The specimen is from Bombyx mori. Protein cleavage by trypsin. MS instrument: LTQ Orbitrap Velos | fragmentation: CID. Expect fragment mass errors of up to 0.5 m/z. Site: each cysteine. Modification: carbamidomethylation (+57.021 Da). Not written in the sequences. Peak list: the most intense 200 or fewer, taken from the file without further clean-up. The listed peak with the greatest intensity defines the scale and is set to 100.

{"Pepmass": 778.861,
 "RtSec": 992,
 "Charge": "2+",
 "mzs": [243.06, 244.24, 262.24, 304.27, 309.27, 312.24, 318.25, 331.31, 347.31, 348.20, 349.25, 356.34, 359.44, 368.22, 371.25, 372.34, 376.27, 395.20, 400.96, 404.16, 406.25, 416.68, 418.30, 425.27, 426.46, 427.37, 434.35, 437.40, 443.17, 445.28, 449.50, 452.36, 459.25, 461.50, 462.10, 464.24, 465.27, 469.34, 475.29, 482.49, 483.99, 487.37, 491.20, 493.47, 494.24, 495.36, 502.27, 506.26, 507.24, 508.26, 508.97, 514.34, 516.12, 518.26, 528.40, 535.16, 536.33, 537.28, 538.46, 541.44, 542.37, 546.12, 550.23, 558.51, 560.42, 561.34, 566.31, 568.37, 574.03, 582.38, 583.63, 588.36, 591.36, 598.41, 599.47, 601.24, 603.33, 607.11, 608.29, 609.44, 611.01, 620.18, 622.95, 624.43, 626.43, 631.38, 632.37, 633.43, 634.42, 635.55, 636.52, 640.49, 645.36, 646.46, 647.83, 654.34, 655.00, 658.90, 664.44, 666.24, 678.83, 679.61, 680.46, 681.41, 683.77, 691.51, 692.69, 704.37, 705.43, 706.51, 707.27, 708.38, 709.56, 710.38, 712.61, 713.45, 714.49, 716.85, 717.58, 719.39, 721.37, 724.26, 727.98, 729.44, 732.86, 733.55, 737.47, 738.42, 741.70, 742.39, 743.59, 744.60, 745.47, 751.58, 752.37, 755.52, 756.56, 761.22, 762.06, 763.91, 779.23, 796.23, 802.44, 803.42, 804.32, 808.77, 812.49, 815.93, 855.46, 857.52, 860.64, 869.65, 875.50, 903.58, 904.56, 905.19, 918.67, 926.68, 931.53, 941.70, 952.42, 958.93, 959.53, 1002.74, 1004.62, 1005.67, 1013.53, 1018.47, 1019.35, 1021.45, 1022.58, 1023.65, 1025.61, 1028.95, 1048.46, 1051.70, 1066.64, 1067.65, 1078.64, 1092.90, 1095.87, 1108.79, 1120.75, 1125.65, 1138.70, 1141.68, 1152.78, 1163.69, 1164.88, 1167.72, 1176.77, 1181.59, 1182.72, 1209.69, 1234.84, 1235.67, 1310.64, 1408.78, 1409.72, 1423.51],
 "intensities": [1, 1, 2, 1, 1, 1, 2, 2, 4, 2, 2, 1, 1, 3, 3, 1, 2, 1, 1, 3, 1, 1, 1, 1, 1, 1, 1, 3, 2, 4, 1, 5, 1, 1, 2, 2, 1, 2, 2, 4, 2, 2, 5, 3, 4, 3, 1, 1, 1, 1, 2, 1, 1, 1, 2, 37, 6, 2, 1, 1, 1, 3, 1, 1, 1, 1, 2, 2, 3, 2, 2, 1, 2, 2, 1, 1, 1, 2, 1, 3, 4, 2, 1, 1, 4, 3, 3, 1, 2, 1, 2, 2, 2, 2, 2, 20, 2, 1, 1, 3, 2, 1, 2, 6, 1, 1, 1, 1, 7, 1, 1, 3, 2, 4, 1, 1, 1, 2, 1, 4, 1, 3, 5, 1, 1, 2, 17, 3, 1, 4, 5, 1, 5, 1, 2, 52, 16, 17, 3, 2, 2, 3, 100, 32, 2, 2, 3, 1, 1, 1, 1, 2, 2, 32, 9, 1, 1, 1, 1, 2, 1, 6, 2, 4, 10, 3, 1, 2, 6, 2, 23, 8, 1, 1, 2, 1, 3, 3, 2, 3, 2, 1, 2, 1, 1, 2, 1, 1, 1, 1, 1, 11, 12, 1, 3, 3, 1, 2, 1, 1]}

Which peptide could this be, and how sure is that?
DLFDYTPGIACER, almost certain

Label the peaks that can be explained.
464.24: y3, 535.16: y4, 705.43: y6, 802.44: y7, 903.58: y8, 1066.64: y9, 1181.59: y10, 591.36: y10(2+), 491.20: b4, 654.34: b5, 755.52: b6, 1022.58: b9, 631.38: y5-NH3, 1048.46: y9-H2O, 737.47: b6-H2O, 1004.62: b9-H2O, 1235.67: b11-H2O, 626.43: a5, 536.33: y4+i, 706.51: y6+i, 738.42: b6-H2O+i, 756.56: b6+i, 803.42: y7+i, 904.56: y8+i, 1005.67: b9-H2O+i, 1023.65: b9+i

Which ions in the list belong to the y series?
y3, y4, y6, y7, y8, y9 and y10.

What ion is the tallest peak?
m/z 802.44 corresponds to y7, i.e. the last 7 residues (PGIACER), charge 1+.

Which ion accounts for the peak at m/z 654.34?
The ion observed at m/z 654.34 is b5. It represents the first 5 residues (DLFDY), charge 1+.